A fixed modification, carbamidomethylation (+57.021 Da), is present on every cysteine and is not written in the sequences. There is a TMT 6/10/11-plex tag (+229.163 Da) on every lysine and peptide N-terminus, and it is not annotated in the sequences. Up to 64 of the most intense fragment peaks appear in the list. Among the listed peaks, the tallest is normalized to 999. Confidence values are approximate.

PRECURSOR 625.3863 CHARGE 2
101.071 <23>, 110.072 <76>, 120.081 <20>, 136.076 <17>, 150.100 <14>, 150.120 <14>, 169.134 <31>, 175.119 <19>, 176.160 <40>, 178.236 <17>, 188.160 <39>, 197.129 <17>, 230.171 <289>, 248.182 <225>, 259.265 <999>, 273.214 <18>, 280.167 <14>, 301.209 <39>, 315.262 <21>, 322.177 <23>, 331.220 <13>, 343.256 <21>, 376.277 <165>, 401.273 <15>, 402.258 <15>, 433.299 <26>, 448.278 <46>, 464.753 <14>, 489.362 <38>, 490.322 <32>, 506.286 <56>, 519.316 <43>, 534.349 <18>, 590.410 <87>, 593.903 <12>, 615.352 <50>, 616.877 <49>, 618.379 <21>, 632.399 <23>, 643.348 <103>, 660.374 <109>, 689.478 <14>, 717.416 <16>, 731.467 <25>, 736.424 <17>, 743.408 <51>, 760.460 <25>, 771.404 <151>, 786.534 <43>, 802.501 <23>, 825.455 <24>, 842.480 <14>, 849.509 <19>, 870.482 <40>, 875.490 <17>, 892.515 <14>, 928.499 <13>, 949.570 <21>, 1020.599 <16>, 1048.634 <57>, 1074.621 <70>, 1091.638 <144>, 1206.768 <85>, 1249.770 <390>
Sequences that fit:
1) AFALQNK (confidence 0.85)
Mods: only the fixed ones
Calculated mass: 1248.7596 Da
Error: -1.2 ppm
Explained intensity: 30%
Cleavages seen: 6 of 6
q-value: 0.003
Protein's organism: Bacillus subtilis
Specificity: one end was not made by the enzyme
Fragment matches: 101.07: immonium Q; 120.08: immonium F; 230.17: tag ion; 273.21: a1; 301.21: b1; 376.28: y1; 448.28: b2; 490.32: y2; 519.32: b3; 616.88: prec-NH3 2+; 618.38: y3; 632.40: b4; 731.47: y4; 760.46: b5; 802.50: y5; 949.57: y6; 1249.77: prec

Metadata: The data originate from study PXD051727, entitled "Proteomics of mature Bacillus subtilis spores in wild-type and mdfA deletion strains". The sample analysed here came from Bacillus subtilis PY79. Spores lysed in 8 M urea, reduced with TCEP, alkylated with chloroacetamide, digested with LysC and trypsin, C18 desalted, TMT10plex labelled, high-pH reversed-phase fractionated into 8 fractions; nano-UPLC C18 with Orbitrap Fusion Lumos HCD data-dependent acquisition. Experimental condition: strain: PY79; material: mature spores; extract: high pH reversed-phase peptide fraction; fraction: 7. Proteolysis: trypsin.